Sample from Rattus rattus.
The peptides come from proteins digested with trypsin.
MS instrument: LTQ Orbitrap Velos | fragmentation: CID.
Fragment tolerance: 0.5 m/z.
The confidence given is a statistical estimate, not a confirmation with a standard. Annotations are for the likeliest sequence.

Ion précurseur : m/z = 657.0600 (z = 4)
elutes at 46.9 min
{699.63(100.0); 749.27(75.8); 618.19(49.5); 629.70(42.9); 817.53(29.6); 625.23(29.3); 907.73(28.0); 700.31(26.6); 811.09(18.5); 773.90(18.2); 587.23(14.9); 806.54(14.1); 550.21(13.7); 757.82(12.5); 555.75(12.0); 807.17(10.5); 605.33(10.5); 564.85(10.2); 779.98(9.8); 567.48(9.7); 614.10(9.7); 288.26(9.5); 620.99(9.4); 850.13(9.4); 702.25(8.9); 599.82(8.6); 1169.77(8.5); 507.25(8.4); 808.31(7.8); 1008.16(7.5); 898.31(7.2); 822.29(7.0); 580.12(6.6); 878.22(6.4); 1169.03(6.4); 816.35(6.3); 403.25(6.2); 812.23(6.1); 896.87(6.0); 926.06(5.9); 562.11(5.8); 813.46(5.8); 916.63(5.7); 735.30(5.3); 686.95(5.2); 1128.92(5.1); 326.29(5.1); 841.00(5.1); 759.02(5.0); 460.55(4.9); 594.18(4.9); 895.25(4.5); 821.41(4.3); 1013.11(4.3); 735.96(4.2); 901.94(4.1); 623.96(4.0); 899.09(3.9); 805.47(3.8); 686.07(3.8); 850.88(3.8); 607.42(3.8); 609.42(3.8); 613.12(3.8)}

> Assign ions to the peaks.
* 288.26 = y2
* 403.25 = y3
* 550.21 = y4
* 811.09 = y6
* 507.25 = y8^2
* 564.85 = y9^2
* 614.10 = y10^2
* 618.19 = b8^2
* 699.63 = b9^2
* 749.27 = b10^2
* 807.17 = b11^2
* 907.73 = b13^2
* 1169.77 = b17^2
* 555.75 = y9-H2O^2
* 605.33 = y10-H2O^2
* 812.23 = y6 M+1

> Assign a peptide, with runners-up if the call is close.
#1 (itraq8)-C(cam)SVIRDSLYVDSDC(cam)TM(ox)DIR (prob. 99%)

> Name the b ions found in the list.
b8, b9, b10, b11, b13 and b17.